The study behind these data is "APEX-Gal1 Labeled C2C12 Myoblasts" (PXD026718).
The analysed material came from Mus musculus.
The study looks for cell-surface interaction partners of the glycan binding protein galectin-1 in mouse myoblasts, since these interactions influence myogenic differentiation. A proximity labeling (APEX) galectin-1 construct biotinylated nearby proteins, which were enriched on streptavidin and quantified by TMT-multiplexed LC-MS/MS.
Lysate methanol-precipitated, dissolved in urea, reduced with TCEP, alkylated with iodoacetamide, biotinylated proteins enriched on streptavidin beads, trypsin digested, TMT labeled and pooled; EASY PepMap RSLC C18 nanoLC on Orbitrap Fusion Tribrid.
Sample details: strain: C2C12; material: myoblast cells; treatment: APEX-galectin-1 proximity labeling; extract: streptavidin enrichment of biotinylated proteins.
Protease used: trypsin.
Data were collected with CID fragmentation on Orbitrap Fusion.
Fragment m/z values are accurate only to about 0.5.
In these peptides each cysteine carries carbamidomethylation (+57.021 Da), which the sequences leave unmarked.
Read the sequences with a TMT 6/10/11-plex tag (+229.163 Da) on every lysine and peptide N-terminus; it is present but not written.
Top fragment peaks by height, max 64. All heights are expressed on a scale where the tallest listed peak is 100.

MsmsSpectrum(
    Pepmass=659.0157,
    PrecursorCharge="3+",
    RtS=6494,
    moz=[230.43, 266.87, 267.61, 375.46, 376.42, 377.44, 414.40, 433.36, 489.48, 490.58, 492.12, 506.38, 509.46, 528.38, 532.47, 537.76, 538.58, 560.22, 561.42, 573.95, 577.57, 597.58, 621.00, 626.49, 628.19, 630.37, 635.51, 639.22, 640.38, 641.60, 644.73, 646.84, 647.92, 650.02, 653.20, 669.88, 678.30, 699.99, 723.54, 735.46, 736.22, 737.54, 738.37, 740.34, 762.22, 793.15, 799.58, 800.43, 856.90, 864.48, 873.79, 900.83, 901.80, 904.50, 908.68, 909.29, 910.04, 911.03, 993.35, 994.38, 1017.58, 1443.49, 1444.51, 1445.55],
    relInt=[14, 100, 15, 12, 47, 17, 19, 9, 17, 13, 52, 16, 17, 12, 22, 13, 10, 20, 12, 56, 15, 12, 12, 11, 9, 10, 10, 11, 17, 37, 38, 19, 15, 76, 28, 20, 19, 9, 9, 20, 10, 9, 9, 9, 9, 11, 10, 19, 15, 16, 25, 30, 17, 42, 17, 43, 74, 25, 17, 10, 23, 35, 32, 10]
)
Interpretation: FEATWETAYDKR (prob. 99%)
Formula: C85[13C]8H137N19[15N]2O26
Calculated mass: 1974.0253 Da
Mass error: -0.0 ppm
Matched intensity: 30%
Backbone bonds with an ion: 7 of 11
Protein: Adhesion G protein-coupled receptor L2 (Adgrl2, Q8JZZ7)
Protein positions: 302-313
Species: Mus musculus
Neutral mass: 1974.025 Da
Explained peaks: 266.87 y2++; 492.12 y6++; 506.38 b2; 532.47 y2; 630.37 y3-NH3; 653.20 precursor-H2O+++; 678.30 b4; 699.99 y9++; 735.46 y10++; 864.48 b5; 900.83 b11++; 993.35 b6; 994.38 b6 M+1; 1443.49 b10; 1444.51 b10 M+1